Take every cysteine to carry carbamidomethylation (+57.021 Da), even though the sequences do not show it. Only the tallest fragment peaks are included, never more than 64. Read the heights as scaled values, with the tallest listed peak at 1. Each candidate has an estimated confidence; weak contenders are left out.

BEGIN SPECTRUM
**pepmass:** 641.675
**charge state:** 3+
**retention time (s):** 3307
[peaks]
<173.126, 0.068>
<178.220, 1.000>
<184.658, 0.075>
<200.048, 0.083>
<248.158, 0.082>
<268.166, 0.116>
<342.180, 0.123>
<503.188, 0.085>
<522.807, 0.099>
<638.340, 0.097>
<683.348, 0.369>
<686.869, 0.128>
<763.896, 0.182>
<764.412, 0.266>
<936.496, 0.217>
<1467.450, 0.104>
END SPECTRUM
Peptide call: GPLEPGPPK(+114.04)PGVPQEPGR
ID confidence: 90%
PTMs: a diglycine remnant of ubiquitin on K9 | Molecular formula: C85H135N25O26 | Calculated monoisotopic mass: 1922.0010 Da | Cleavages seen: 6 of 17 | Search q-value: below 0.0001 | From protein: RanBP-type and C3HC4-type zinc finger-containing protein 1 (RBCK1, Q9BYM8) | Organism: Homo sapiens | Observed mass: 1922.003 Da | Order not shown by the fragments: G1-L3, P5-G6, P8-K9, P10-V12, P13-R18
Labelled peaks: 683.348 = y6; 764.412 = y7-H2O; 936.496 = y9; 763.896 = y14++; 686.869 = y12++; 342.180 = y6++; 268.166 = b3; 638.340 = y11++

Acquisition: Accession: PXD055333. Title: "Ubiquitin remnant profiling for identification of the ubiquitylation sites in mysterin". In terms of species, the sample is from Homo sapiens. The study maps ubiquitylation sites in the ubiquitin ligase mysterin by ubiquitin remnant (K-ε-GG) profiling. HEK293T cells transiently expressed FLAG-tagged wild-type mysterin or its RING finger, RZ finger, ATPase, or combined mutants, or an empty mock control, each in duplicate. Experimental condition: strain: HEK293T; material: cells; genotype: mysterin RING finger and ATPase mutant (H4014N/K2426A/K2775A) overexpression; extract: K-ε-GG ubiquitin remnant peptide enrichment. Cleavage enzyme: trypsin. Which instrument and fragmentation? Orbitrap Fusion Lumos and HCD.